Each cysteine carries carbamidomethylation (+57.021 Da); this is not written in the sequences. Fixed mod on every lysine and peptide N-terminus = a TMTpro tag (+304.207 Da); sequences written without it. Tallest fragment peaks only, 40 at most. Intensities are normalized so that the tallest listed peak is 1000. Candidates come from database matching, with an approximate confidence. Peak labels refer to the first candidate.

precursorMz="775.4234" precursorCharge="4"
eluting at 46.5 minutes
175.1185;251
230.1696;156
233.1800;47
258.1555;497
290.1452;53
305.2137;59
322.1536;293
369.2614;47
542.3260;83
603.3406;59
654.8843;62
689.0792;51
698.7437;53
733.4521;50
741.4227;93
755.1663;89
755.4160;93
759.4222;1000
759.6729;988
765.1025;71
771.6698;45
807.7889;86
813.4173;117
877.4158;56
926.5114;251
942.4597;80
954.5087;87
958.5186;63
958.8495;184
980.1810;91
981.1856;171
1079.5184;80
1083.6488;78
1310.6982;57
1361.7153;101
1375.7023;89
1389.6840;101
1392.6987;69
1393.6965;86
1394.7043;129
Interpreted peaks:
y_1 175.1185
y_2 322.1536
y_7 877.4158
b_1²⁺ 369.2614
b_6²⁺ 654.8843
b_11³⁺ 741.4227
b_12³⁺ 765.1025
b_13³⁺ 807.7889
b_16³⁺ 926.5114
y_2-CH4SO 258.1555
y_7-CH4SO 813.4173
y_8-CH4SO 942.4597
y_9-CH4SO 1079.5184
precursor-CH4SO⁴⁺ 759.4222
intact tag 305.2137
precursor-CH4SO⁴⁺ M+1 759.6729
Potential peptides:
1) KALEEETKNHEAQIQDM[Oxidation]R: 90%
Modifications: oxidation on M17; Formula: C113[13C]21H223N31[15N]6O43S; Calculated mass: 3097.6648 Da; Error: -0.1 ppm; Explained intensity: 66%; Bond coverage: 7 of 17; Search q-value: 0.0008; From protein: Myosin-10 (MYH10, P35580); Taxon: Homo sapiens; Neutral mass: 3097.664 Da

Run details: Biological source: Homo sapiens. The proteins underwent trypsin digestion. MS instrument: Orbitrap Exploris 480 | fragmentation: HCD.